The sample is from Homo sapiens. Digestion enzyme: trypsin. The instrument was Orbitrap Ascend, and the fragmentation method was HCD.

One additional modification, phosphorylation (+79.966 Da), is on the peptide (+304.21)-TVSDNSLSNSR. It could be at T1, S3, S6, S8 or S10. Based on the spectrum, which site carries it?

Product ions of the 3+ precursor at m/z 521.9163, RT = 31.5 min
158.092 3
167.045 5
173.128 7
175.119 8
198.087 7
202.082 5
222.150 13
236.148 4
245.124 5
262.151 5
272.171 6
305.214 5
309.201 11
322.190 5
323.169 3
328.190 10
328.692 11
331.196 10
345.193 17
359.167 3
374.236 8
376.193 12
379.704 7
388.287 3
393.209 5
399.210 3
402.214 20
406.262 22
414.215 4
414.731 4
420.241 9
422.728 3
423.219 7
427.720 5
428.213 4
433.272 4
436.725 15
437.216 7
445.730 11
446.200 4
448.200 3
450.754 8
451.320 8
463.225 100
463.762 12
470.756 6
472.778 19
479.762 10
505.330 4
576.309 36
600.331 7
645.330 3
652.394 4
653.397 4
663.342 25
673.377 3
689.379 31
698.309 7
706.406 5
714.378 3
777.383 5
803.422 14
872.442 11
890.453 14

The peptide is (+304.21)-TVS(+79.97)DNSLSNSR, with the modification on S3. Checked against b1+ at 406.262 and b2+ at 505.330: S3 fits, no fit for T1. The assignment to S3 agrees with y6+ at 663.342 and y7+ at 777.383, while the assignment to S6 does not. There is a fit between y4+ at 463.225, y5+ at 576.309 and y6+ at 663.342 and S3, and none between y4+ at 463.225, y5+ at 576.309 and y6+ at 663.342 and S8.

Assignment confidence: 0.99
Matched peaks: 158.092: y1-NH3+, 175.119: y1+, 202.082: internal-NS, 245.124: y2-NH3+, 262.151: y2+, 305.214: whole tag, 323.169: y6-H2O++, 359.167: y3-NH3+, 376.193: y3+, 406.262: b1+, 446.200: y4-NH3+, 463.225: y4+, 505.330: b2+, 576.309: y5+, 645.330: y6-H2O+, 663.342: y6+, 689.379: b4-H3PO4+, 777.383: y7+, 803.422: b5-H3PO4+, 890.453: b6-H3PO4+